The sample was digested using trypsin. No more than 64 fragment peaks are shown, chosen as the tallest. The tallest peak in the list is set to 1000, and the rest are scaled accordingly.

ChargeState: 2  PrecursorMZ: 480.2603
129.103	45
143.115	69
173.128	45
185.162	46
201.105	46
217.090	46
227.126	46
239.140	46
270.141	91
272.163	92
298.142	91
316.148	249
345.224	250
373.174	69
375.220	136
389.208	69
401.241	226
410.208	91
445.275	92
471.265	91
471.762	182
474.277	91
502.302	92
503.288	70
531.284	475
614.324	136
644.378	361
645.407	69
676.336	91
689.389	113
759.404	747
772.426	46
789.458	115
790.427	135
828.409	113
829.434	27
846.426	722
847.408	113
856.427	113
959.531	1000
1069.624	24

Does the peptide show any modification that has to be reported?
No, none to report.

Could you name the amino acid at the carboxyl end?
Arginine [R].

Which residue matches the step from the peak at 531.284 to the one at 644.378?
The step is 113.094; leucine or isoleucine (L/I) has residue mass 113.084 and matches it.

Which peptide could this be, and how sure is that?
#1 LSDIGEGIR (near certain)

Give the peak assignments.
a2+ (173.128) | b3-H2O+ (298.142) | b3+ (316.148) | y3+ (345.224) | y5+ (531.284) | y6+ (644.378) | y7+ (759.404) | y8-H2O+ (828.409) | y8+ (846.426)

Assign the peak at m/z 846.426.
Identity of m/z 846.426: y8+ - the last 8 residues (SDIGEGIR), charge 1+.

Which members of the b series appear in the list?
b3.

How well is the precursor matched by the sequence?
Against the calculated m/z of 480.2615, the error is -2.4 ppm.